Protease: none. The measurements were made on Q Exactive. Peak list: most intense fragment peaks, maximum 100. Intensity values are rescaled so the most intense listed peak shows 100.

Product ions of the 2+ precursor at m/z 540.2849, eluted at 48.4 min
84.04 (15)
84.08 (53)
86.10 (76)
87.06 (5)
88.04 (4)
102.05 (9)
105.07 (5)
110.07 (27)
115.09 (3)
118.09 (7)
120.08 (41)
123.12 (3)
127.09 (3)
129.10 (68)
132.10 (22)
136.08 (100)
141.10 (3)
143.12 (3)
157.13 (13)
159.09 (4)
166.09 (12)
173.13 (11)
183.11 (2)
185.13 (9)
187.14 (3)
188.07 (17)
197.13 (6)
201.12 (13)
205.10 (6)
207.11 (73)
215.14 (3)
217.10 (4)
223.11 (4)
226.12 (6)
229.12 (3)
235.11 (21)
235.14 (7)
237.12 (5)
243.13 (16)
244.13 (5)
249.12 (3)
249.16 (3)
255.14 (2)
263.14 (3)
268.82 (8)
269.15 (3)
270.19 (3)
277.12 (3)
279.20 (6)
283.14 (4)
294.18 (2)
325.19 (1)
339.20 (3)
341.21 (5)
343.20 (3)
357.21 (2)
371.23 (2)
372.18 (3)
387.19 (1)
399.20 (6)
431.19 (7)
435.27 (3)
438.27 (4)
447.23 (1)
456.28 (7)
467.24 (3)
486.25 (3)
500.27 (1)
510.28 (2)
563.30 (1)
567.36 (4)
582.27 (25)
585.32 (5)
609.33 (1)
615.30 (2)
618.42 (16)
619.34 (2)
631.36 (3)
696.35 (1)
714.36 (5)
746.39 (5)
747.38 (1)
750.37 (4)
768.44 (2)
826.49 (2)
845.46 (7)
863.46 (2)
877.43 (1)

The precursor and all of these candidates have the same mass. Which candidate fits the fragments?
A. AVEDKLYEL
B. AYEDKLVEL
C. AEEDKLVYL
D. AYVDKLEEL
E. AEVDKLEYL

D, AYVDKLEEL.

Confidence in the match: 0.98
Annotated peaks: y1 at 132.10; y5 at 631.36; y6 at 746.39; y7 at 845.46; b2 at 235.11; y2-18 at 243.13; y3-18 at 372.18; b2-18 at 217.10; b4-18 at 431.19; a2 at 207.11; int(VDK) at 343.20; int(DKL) at 357.21; int(KLE) at 371.23; int(VDKL) at 456.28; int(DKLE) at 486.25; int(KLEE) at 500.27; imm E-18 at 84.04; imm K-17 at 84.08; imm L/I at 86.10; imm D at 88.04; imm E at 102.05; imm Y at 136.08